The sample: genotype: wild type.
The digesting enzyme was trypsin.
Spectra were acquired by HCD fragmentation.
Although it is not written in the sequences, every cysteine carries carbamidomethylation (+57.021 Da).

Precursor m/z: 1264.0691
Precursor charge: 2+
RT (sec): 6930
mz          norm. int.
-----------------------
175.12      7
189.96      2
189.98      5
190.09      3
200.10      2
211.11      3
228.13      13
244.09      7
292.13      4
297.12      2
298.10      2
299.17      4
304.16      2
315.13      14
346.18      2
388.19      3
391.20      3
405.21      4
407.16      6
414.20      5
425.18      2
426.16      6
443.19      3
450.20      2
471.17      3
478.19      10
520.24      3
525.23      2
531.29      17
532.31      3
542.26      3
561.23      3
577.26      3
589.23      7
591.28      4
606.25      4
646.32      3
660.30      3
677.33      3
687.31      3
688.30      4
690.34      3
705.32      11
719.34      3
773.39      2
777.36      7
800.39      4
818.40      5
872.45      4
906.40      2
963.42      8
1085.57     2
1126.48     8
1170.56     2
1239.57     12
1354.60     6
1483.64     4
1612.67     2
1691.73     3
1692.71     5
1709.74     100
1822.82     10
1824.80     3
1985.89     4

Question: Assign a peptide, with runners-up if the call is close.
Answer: VQADQYIPEEDIYGEMDNIER [0.99]

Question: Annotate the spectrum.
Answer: 175.12 y1, 200.10 int. QA, 211.11 b2-NH3, 228.13 b2, 244.09 int. DQ, 292.13 int. QY, 299.17 b3, 304.16 y2, 315.13 int. QAD, 405.21 int. QYI, 407.16 int. DQY, 414.20 b4, 443.19 int. QADQ, 471.17 int. PEED, 478.19 int. ADQY, 520.24 int. DQYI, 525.23 b5-NH3, 531.29 y4, 542.26 b5, 646.32 y5, 677.33 a6, 687.31 b6-H2O, 688.30 b6-NH3, 705.32 b6, 777.36 y6, 800.39 b7-H2O, 818.40 b7, 906.40 y7, 963.42 y8, 1126.48 y9, 1239.57 y10, 1354.60 y11, 1483.64 y12, 1612.67 y13, 1691.73 y14-H2O, 1692.71 y14-NH3, 1709.74 y14, 1822.82 y15, 1985.89 y16

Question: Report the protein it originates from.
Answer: MICAL-like protein 1 (Micall1, Q8BGT6), residues 680 to 700.

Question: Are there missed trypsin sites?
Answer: No, none.

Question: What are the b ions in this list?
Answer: b2, b3, b4, b5, b6 and b7.